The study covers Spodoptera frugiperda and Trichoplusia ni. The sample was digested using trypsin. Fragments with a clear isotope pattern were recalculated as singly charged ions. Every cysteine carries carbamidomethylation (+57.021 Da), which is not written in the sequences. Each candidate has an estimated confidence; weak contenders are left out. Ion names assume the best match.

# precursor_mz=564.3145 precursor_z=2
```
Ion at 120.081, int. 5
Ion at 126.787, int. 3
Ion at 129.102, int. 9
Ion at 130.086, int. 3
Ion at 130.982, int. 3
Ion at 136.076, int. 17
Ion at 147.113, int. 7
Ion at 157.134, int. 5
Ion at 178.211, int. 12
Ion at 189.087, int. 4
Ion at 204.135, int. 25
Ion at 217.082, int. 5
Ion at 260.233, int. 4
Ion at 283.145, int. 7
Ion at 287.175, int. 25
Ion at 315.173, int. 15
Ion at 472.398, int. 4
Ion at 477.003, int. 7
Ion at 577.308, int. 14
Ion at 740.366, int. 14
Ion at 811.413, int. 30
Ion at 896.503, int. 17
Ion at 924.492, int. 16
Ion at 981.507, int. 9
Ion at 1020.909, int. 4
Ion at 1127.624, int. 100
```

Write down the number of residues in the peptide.
It has 10 residues.

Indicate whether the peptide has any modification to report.
Modifications to report: none.

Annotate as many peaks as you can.
129.102 (y1-H2O), 130.086 (y1-NH3), 136.076 (immonium Y), 147.113 (y1), 204.135 (y2), 315.173 (b3), 577.308 (b5), 740.366 (b6), 811.413 (b7), 896.503 (y8-H2O), 924.492 (b8), 981.507 (b9), 1127.624 (prec)

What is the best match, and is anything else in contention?
* RGTVYYALGK, 99%

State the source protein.
SFRICE_002777 (SFRICE_002777, A0A2H1WBF0, Spodoptera frugiperda), residues 76 to 85 (shared; other genes: 2).

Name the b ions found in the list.
b3, b5, b6, b7, b8 and b9.

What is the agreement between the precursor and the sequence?
m/z (calc) = 564.3140; error = +0.8 ppm.

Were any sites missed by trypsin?
The sequence shows 1: after R1.